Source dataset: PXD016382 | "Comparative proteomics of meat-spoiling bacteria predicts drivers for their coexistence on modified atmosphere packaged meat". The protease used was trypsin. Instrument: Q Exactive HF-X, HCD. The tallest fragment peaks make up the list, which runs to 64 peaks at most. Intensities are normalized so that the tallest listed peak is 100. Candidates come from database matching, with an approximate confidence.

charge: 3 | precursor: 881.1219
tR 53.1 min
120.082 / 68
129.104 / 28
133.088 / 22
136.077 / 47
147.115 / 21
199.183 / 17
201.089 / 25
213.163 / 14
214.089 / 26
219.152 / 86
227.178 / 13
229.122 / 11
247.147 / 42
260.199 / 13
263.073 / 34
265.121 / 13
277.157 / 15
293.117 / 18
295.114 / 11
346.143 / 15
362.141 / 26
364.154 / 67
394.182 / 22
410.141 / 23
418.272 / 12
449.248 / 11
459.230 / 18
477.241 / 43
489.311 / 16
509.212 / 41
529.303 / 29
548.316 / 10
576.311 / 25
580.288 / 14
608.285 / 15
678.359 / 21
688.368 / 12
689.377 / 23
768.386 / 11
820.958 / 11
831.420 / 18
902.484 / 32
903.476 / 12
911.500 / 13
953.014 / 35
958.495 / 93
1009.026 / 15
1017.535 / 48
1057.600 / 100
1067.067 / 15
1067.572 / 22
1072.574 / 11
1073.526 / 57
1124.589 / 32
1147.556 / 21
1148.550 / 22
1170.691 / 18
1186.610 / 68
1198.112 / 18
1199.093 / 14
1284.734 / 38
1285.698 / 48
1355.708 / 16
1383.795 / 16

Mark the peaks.
y10 1057.600 | a2 219.152 | immonium F 120.082 | y18++ 1017.535 | immonium Y 136.077 | b2 247.147 | b4 509.212 | y12 1284.734 | y17++ 953.014 | int. M(ox)D 263.073 | y16++ 902.484 | y20++ 1124.589 | y10++ 529.303 | y1-H2O 129.104 | int. M(ox)DV 362.141 | int. FM(ox)D 410.141 | y19++ iso1 1067.572 | b3 394.182 | y1 147.115 | b20-NH3++ 1147.556 | y21++ 1198.112 | y11 1170.691 | int. YE 293.117 | y5 489.311 | y13 1383.795 | b5 608.285 | y18-NH3++ 1009.026 | y19++ 1067.067 | a5 580.288 | int. TY 265.121 | y2 260.199 | y4 418.272 | int. VE 229.122 | int. FM(ox) 295.114 | y15++ 820.958

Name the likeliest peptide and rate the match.
VFM(ox)DVETYEQVNLPDDKIASALK (confident, 99%)

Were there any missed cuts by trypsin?
It contains 1, located after K17.

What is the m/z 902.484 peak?
Identity of m/z 902.484: y16++ - the last 16 residues (YEQVNLPDDKIASALK), charge 2+.

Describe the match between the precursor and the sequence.
The error is +16.9 ppm relative to the theoretical m/z of 881.1070.

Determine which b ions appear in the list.
b2, b3, b4 and b5.